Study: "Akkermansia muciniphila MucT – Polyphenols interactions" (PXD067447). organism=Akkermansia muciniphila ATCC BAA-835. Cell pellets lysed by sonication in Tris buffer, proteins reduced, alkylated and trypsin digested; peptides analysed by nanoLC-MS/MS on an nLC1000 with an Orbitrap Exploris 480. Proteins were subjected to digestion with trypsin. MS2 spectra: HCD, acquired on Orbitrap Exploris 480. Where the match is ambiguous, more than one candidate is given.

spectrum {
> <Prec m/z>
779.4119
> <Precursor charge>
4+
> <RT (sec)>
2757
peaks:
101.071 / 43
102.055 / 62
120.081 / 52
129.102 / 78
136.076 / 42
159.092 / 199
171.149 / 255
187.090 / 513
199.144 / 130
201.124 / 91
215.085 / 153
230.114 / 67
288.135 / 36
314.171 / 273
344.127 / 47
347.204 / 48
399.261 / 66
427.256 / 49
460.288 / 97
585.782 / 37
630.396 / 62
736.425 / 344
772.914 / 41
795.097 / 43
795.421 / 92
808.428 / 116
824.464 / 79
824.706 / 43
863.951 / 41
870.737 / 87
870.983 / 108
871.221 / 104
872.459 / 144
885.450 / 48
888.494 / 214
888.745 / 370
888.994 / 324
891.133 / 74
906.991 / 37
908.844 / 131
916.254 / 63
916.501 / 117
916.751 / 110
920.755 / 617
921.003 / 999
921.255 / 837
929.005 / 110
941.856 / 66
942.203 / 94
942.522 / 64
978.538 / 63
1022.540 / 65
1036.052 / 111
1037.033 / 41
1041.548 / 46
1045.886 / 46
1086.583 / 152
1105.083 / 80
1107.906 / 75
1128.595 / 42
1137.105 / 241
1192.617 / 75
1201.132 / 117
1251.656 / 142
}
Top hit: VVDIWTQTTDVIQAALYRKLEHNEGSK
Confidence in the match: almost certain
Modified residues: none
Theoretical neutral mass: 3113.6146 Da
Precursor mass error: +1.3 ppm
Matched intensity: 28%
Bond coverage: 13 of 26
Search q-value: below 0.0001
Source protein: DNA-directed RNA polymerase subunit beta' (rpoC, B2UQY1)
Position in protein: 693-719
Peak labels: imm Q (101.071) | imm E (102.055) | y1-18 (129.102) | imm Y (136.076) | imm W (159.092) | a2 (171.149) | b2 (199.144) | b3 (314.171) | a4 (399.261) | b4 (427.256) | y13^2+ (772.914) | y14^2+ (808.428) | y15-17^2+ (863.951) | y15^2+ (872.459) | y16^2+ (929.005) | y17^2+ (978.538) | y18^2+ (1036.052) | y19^2+ (1086.583) | y20-17^2+ (1128.595) | y20^2+ (1137.105) | y21-17^2+ (1192.617) | y21^2+ (1201.132) | y22^2+ (1251.656)